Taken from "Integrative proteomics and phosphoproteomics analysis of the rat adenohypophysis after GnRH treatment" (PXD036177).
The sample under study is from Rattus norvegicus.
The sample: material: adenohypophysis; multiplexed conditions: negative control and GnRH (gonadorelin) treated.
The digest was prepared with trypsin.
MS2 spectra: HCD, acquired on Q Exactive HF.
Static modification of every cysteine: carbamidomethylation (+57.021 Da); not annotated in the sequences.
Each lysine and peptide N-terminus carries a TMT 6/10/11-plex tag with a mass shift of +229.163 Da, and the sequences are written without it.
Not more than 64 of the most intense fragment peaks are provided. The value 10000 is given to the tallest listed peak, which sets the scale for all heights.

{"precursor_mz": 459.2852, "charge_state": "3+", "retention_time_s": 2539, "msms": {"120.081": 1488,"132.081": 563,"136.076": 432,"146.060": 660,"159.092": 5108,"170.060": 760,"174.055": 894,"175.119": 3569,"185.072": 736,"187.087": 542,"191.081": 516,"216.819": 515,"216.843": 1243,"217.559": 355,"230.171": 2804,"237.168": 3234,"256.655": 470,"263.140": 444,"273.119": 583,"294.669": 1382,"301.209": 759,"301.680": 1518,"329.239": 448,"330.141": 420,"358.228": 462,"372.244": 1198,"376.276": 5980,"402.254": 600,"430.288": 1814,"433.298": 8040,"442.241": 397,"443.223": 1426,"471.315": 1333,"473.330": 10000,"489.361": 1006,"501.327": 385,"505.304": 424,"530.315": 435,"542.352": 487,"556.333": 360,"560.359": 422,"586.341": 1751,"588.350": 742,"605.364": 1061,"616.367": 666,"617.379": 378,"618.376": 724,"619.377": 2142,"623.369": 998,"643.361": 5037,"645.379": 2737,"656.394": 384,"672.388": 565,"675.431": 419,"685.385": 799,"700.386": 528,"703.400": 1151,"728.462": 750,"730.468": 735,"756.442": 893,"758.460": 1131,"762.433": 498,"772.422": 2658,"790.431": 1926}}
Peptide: VTWSSIPK (99%)
Monoisotopic mass: 1374.8277 Da | Error: +4.4 ppm | Bonds covered: 7 of 7 | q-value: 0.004 | Protein: Neural cell adhesion molecule L1-like protein (Chl1, M0RC17) | Taxon: Rattus norvegicus | Measured neutral mass: 1374.834 Da
Assigned peaks: [(159.092, "imm. W"), (230.171, "whole tag"), (237.168, "y2^2+"), (329.239, "b1"), (376.276, "y1"), (430.288, "b2"), (473.330, "y2"), (616.367, "b3"), (685.385, "b4-H2O"), (703.400, "b4"), (762.433, "a5"), (772.422, "b5-H2O"), (790.431, "b5")]